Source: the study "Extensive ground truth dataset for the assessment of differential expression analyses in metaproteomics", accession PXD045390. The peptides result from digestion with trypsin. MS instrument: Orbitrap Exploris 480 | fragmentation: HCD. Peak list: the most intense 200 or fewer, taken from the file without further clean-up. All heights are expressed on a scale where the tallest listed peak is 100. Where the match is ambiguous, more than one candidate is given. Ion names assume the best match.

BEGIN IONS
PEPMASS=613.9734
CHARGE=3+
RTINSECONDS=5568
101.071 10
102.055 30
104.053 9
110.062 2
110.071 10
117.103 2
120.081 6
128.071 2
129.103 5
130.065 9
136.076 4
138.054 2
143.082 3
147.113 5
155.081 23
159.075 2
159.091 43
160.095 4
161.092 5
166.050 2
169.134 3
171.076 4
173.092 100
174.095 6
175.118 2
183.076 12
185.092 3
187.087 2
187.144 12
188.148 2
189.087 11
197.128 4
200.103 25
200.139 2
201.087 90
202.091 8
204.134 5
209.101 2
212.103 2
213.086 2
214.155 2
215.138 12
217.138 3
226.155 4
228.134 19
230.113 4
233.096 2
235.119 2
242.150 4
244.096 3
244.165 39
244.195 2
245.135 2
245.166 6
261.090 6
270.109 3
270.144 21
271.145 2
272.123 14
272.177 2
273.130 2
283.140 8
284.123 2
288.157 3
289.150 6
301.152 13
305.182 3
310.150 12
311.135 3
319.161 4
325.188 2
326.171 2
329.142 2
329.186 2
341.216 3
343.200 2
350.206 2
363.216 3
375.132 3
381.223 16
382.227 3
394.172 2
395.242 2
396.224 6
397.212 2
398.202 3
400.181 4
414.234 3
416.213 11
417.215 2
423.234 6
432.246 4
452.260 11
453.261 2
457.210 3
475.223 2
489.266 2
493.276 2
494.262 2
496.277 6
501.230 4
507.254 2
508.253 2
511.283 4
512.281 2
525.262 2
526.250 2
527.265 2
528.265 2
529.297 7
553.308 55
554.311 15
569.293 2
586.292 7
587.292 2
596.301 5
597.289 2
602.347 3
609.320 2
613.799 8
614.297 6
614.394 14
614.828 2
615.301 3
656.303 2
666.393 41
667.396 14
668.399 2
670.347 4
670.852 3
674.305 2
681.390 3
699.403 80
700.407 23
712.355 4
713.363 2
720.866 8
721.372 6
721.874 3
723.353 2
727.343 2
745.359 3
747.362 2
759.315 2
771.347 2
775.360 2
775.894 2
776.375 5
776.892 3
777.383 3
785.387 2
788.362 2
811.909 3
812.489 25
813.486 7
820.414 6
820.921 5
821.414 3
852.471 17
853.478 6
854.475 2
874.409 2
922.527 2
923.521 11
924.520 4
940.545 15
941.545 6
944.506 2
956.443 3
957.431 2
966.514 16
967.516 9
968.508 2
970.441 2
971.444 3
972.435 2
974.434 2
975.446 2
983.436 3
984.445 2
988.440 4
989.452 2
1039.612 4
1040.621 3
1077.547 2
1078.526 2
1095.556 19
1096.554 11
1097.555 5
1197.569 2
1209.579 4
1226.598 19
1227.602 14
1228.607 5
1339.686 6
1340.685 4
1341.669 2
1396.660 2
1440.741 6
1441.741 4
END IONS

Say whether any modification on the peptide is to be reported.
No modification to report.

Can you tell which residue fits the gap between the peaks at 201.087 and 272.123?
The residue mass of alanine (A) is 71.037, which matches the gap of 71.036.

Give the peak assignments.
y1 +K = 147.113; y2 +P = 244.165; y3 +H = 381.223; y4 +A = 452.260; y5 +T = 553.308; y6 +L = 666.393; y7 +W = 852.471; y8 +N = 966.514; y9 +E = 1095.556; y10 +M = 1226.598; y11 +L = 1339.686; y11^2+ = 670.347; y12 +T = 1440.741; y12^2+ = 720.866; y14^2+ +AQ = 820.414; b2 +AE = 201.087; b3 +A = 272.123; b4 +Q = 400.181; b5 +T = 501.230; b7 +LM = 745.359; b9 +EN = 988.440; y1-18 = 129.103; y2-18 = 226.155; y3-18 = 363.216; y6-17^2+ = 325.188; y9-18 = 1077.547; y9-17 = 1078.526; y10-17 = 1209.579; y12-17^2+ = 712.355; y13-18^2+ = 775.894; y14-17^2+ = 811.909; b2-18 = 183.076; b6-18 = 596.301; b6-17 = 597.289; b7-18 = 727.343; a2 = 173.092; TL-28 internal = 187.144; TL-18 internal = 197.128; AQ internal = 200.103; AH internal = 209.101; QT-18 internal = 212.103; TL internal = 215.138; QT internal = 230.113; ME-28 internal = 233.096; HP internal = 235.119; ME internal = 261.090; AQT-18 internal = 283.140; AQT internal = 301.152; TAH internal = 310.150; QTL internal = 343.200; MEN internal = 375.132; AQTL internal = 414.234; LTAH internal = 423.234; TLME internal = 475.223; immonium Q = 101.071; immonium E = 102.055; immonium M = 104.053; immonium H = 110.071; immonium W = 159.091; immonium W isotope = 160.095; a2 isotope = 174.095; TL-28 internal isotope = 188.148; b2 isotope = 202.091; y2 isotope = 245.166; y3 isotope = 382.227; y4 isotope = 453.261; y5 isotope = 554.311; y6 isotope = 667.396; y6 2nd isotope = 668.399; y11^2+ isotope = 670.852; y12^2+ isotope = 721.372; y12^2+ 2nd isotope = 721.874; y14^2+ isotope = 820.921; y7 isotope = 853.478; y7 2nd isotope = 854.475; y8 isotope = 967.516; b9 isotope = 989.452; y9 isotope = 1096.554; y9 2nd isotope = 1097.555; y10 isotope = 1227.602; y10 2nd isotope = 1228.607; y11 isotope = 1340.685; y12 isotope = 1441.741

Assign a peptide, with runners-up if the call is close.
AEAQTLMENWLTAHPK
Match confidence: confident, 99%
Probably mixed in: STVQLPGILDGK [z=2] - b2 = 189.087; y2 = 204.134; b3 = 288.157; y3 = 319.161; b4 = 416.213; y4 = 432.246; b5 = 529.297; y6 = 602.347; y7 = 699.403; y8 = 812.489; y9 = 940.545; y10 = 1039.612